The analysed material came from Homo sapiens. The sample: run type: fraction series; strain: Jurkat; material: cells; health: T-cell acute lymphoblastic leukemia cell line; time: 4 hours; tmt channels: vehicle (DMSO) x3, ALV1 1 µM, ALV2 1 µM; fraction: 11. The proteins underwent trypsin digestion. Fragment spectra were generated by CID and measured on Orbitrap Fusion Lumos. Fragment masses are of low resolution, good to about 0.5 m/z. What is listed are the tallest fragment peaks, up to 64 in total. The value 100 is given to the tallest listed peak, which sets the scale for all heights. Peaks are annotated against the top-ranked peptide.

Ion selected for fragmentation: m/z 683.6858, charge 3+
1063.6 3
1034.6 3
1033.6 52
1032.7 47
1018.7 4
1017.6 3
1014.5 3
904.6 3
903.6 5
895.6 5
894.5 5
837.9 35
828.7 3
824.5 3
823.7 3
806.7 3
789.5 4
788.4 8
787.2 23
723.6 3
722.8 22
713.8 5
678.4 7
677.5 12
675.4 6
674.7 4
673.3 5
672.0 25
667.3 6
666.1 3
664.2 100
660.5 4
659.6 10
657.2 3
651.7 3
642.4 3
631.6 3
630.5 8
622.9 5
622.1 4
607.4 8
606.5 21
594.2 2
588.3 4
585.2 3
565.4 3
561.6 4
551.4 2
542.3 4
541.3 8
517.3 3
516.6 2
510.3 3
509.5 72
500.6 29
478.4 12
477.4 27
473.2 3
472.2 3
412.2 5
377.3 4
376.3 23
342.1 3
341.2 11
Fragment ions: 376.3 y1 +K(+229.16); 477.4 y2 +T; 606.5 y3 +E; 677.5 y4 +A; 1017.6 y8; 509.5 y8++; 473.2 b3 +(+229.16)-SVG; 1032.7 b8; 722.8 b13++; 787.2 b14++ +E; 837.9 b15++ +T; 500.6 y8-H2O++; 377.3 y1 iso1; 607.4 y3 iso1; 678.4 y4 iso1
Match: (+229.16)-SVGSLDDEPGGEAETK(+229.16)
Match confidence: confident, 99%
Modifications: a TMT 6/10/11-plex tag on the N-terminus and a TMT 6/10/11-plex tag on K16 | Mass error: +2.0 ppm | Explained intensity: 47% | Bonds covered: 6 of 15 | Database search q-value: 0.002 | Precursor neutral mass: 2048.036 Da | Specificity: one end was not made by the enzyme